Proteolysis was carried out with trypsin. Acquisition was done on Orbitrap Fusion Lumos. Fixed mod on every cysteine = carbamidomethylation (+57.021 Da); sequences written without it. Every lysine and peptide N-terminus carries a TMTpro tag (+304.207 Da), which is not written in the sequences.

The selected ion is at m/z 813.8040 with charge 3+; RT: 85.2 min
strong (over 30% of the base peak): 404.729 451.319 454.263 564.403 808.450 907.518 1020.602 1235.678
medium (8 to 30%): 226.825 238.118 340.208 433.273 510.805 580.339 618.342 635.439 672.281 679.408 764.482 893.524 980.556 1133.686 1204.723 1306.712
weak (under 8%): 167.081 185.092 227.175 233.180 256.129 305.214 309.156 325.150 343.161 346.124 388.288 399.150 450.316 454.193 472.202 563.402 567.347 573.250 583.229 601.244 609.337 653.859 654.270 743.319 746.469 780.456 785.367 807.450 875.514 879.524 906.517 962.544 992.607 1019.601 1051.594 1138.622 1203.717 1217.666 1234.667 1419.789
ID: QFVEVIIAPSASEEALK
Reliability: 99%
Close rivals: none found
Modified residues: only the fixed ones | Elemental formula: C99[13C]14H185N21[15N]4O33 | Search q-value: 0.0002 | Measured neutral mass: 2438.390 Da
Annotation: [(907.518, "b5"), (808.450, "b4"), (451.319, "y1"), (1020.602, "b6"), (1235.678, "y9"), (564.403, "y2"), (635.439, "y3"), (1133.686, "b7"), (764.482, "y4"), (1204.723, "b8"), (679.408, "b3"), (980.556, "y6"), (580.339, "b2"), (618.342, "y9²⁺"), (893.524, "y5"), (433.273, "b1"), (238.118, "int(APS-H2O)"), (1306.712, "y10"), (601.244, "int(PSASEE)"), (1051.594, "y7"), (256.129, "int(APS)"), (343.161, "int(PSAS)"), (1138.622, "y8"), (879.524, "a5"), (1217.666, "y9-H2O"), (472.202, "int(PSASE)"), (609.337, "y9-H2O²⁺"), (746.469, "y4-H2O"), (305.214, "tag ion"), (227.175, "int(II)"), (992.607, "a6"), (167.081, "int(PS-H2O)"), (185.092, "int(PS)"), (653.859, "y10²⁺"), (346.124, "int(SEE)"), (780.456, "a4"), (962.544, "y6-H2O"), (875.514, "y5-H2O"), (1419.789, "y11")]